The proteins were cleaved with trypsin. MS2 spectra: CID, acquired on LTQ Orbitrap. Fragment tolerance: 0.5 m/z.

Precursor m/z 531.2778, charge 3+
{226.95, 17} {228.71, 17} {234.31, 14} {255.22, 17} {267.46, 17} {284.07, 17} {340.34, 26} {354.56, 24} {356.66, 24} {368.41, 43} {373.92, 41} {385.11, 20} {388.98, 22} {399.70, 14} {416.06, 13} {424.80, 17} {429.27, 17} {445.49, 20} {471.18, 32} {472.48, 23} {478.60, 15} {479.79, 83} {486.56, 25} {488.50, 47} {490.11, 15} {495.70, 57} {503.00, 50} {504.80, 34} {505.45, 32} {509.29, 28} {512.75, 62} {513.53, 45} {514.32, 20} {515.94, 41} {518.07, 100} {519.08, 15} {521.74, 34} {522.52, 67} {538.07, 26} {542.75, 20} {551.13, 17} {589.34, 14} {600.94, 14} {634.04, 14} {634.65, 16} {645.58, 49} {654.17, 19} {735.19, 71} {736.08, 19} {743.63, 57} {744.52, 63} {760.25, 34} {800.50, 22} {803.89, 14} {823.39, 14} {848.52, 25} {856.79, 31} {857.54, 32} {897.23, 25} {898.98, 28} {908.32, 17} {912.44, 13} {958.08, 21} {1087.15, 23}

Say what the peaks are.
b3 284.07 | y3 373.92 | y7++ 424.80 | b8++ 429.27 | b9++ 479.79 | b5 518.07 | b5 isotope 519.08 | y9++ 538.07 | y5 634.04 | y6 735.19 | y6 isotope 736.08

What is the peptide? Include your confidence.
LGIAYPEITEMQAR - confident

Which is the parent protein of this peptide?
Pyruvate, phosphate dikinase (Amuc_1974, B2UNS1), residues 709 to 722.